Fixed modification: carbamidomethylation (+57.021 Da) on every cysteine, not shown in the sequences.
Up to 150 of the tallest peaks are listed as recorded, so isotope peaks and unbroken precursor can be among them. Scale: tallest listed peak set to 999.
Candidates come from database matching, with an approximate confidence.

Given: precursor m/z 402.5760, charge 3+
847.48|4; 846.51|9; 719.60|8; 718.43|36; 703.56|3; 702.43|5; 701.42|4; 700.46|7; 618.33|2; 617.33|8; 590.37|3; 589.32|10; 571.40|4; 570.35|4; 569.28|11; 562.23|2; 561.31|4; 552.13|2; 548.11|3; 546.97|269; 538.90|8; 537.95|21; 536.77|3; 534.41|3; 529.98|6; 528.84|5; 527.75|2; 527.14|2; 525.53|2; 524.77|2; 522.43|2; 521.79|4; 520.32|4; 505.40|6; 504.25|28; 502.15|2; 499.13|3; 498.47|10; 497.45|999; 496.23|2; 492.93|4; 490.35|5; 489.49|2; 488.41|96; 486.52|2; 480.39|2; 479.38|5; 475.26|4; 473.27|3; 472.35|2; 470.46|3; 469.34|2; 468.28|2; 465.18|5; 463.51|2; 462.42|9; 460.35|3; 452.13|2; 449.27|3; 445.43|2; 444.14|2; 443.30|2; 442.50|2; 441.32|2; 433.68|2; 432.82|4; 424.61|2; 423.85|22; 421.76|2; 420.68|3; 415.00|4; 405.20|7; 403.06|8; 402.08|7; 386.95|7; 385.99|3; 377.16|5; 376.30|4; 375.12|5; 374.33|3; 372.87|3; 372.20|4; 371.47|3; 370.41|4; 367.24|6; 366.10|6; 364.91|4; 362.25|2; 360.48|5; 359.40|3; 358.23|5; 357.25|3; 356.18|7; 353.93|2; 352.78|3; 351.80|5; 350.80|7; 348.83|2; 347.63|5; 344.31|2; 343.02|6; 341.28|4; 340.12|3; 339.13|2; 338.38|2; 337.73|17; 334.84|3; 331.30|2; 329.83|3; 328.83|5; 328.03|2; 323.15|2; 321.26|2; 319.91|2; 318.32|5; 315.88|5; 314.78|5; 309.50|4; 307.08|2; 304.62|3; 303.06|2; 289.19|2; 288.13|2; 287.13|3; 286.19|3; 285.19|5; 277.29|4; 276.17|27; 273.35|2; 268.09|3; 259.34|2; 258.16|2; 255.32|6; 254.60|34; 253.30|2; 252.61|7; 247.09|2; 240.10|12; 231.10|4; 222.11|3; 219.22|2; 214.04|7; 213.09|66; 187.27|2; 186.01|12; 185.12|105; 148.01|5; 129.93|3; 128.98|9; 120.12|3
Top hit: IVFKTLVEKE [0.99]
PTMs: none | Elemental formula: C57H96N12O16 | Precursor mass error: -0.5 ppm | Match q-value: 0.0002 | From protein: Uncharacterized helicase C694.02 (SPAC694.02, Q9P7T8) | Organism: Schizosaccharomyces pombe | Residues whose order the peaks leave open: T5-L6, V7-E8, K9-E10
Matched peaks:
* 276.17 = y2
* 504.25 = y4
* 718.43 = y6
* 423.85 = y7++
* 497.45 = y8++
* 546.97 = y9++
* 213.09 = b2
* 537.95 = y9-H2O++
* 185.12 = a2
* 488.41 = b4 or y8-H2O++
* 505.40 = y4 isotope
* 719.60 = y6 isotope

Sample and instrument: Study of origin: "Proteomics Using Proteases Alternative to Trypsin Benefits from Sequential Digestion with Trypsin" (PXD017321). Organism of origin: Schizosaccharomyces pombe OY26. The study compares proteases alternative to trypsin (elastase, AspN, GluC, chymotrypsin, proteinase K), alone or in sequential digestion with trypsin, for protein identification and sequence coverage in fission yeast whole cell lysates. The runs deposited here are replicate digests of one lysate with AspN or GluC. Experimental condition: strain: oy26; material: whole cell lysate; extract: in-gel digest with GluC. Proteolytic enzyme: Glu-C. For these measurements the instrument was LTQ Orbitrap Elite and fragmentation was done by CID. Fragment m/z values are accurate only to about 0.5.